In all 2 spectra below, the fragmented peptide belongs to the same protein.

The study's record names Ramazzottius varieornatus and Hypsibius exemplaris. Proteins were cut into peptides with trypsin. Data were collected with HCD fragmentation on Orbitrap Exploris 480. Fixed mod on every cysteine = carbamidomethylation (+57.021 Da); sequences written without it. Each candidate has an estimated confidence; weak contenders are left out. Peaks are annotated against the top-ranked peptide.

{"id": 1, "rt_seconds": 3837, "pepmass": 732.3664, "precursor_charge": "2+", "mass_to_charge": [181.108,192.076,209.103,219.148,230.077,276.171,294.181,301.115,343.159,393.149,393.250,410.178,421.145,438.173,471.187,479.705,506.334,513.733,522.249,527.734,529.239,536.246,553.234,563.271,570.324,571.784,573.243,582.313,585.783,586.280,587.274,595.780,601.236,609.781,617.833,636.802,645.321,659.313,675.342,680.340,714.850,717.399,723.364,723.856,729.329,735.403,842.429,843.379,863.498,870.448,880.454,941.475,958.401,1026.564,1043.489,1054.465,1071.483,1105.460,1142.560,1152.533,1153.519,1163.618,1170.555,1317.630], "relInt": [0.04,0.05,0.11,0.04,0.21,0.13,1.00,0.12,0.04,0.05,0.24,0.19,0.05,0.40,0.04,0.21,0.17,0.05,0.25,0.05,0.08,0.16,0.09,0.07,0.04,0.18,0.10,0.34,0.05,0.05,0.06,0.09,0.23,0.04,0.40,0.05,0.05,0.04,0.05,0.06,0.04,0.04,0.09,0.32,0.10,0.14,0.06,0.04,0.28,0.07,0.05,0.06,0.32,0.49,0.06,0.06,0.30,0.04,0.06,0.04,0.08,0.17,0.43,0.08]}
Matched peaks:
294.18 y2
393.25 y3
506.33 y4
735.40 y6
863.50 y7
1026.56 y8
1163.62 y9
582.31 y9^2
617.83 y10^2
675.34 y11^2
230.08 b2
301.12 b3
438.17 b4
601.24 b5
729.33 b6
843.38 b7
958.40 b8
479.71 b8^2
1071.48 b9
536.25 b9^2
1170.56 b10
585.78 b10^2
1317.63 b11
659.31 b11^2
276.17 y2-H2O
717.40 y6-H2O
421.15 b4-NH3
471.19 b8-NH3^2
1054.47 b9-NH3
527.73 b9-NH3^2
1152.53 b10-H2O
1153.52 b10-NH3
410.18 a4
573.24 a5
1043.49 a9
1142.56 a10
723.36 p-H2O^2
723.86 p-NH3^2
181.11 AH-CO internal
209.10 AH internal
343.16 NDI internal
586.28 b10^2 isotope
Assignment: NDAHYKNDIVFK
Estimated probability: 0.99

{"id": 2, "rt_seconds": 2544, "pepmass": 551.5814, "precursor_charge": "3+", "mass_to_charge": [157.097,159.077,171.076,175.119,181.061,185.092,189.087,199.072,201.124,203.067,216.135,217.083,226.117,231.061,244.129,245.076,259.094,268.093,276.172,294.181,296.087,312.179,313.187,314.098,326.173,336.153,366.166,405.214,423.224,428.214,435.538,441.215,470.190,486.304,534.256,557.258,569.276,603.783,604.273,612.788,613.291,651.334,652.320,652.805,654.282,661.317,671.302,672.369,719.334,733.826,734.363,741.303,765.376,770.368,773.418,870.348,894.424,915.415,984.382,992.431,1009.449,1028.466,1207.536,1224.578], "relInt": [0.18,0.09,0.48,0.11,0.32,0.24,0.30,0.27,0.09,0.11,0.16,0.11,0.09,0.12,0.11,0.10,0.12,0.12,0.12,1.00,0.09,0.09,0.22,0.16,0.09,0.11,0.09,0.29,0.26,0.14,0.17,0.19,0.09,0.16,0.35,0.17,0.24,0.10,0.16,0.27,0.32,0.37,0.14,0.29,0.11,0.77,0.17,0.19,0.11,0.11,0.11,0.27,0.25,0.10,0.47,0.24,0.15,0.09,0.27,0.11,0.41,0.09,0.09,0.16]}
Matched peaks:
294.18 y2
423.22 y3
651.33 y5
326.17 y5^2
765.38 y6
894.42 y7
1009.45 y8
569.28 y9^2
1224.58 y10
612.79 y10^2
661.32 y11^2
441.22 y11^3
217.08 b2
276.17 y2-H2O
405.21 y3-H2O
534.26 y4-H2O
992.43 y8-NH3
1207.54 y10-NH3
603.78 y10-H2O^2
604.27 y10-NH3^2
652.32 y11-H2O^2
652.81 y11-NH3^2
199.07 b2-H2O
314.10 b3-H2O
741.30 b7-H2O
870.35 b8-H2O
984.38 b9-H2O
189.09 a2
157.10 PS-CO internal
185.09 PS internal
203.07 SD internal
216.14 SK internal
244.13 KD internal
245.08 DE internal
259.09 EE internal
313.19 PSK internal
428.21 DPSK internal
557.26 PSKDE internal
671.30 PSKDEN internal
613.29 y10^2 isotope
Assignment: ESDPSKDENVEEFK
Estimated probability: 0.99

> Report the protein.
Secretory-abundant heat soluble protein 2 (SAHS2, J7MAN2, Ramazzottius varieornatus).

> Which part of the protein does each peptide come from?
ESDPSKDENVEEFK (41-54), NDAHYKNDIVFK (90-101).

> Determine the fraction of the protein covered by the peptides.
Covered residues: 26/174 (15%).